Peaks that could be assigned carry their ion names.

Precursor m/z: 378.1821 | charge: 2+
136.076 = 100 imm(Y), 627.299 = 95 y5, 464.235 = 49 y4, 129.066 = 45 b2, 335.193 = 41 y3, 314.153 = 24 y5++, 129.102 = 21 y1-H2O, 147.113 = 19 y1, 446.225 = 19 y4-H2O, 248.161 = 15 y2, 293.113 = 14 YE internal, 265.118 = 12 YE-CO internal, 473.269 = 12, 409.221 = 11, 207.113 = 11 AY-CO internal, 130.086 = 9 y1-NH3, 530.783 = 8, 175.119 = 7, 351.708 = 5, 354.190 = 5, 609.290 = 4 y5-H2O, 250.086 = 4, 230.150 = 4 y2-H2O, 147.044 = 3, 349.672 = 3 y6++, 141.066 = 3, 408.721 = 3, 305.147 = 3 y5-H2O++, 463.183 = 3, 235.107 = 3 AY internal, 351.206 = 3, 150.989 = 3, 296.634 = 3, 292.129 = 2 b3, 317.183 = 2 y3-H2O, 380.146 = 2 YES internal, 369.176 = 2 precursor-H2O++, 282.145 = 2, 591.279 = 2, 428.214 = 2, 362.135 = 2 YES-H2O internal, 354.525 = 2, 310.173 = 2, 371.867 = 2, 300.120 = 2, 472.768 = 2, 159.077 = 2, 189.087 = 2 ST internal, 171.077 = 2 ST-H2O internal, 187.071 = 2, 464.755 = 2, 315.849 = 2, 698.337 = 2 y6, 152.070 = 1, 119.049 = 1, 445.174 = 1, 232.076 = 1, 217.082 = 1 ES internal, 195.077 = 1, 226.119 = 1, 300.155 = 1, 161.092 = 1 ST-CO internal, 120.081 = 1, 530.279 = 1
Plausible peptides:
1. GAYESTK	secure
Modifications: none
Chemical formula: C32H50N8O13
Theoretical neutral mass: 754.3497 Da
Mass error: -0.1 ppm
From protein: Serine-protein kinase ATM (ATM, Q13315)
Position in protein: 301-307
Organism: Homo sapiens
Observed mass: 754.350 Da

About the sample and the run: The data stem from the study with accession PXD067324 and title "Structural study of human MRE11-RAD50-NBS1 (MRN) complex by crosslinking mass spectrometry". In terms of species, the sample is from Homo sapiens. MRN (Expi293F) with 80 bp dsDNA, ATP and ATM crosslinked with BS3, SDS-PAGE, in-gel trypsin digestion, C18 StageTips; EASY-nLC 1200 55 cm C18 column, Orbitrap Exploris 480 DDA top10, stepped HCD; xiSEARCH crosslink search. Sample conditions: material: purified recombinant MRN complex with ATM and DNA; strain: Expi293F (expression host); treatment: BS3 crosslinking with 80 bp dsDNA, ATP and ATM; extract: in-gel trypsin digest. The digestion used trypsin. Measurements were performed with Orbitrap Exploris 480 as the instrument. Peaks come from MaxQuant's processed lists, in which most multiply charged fragments are given as 1+.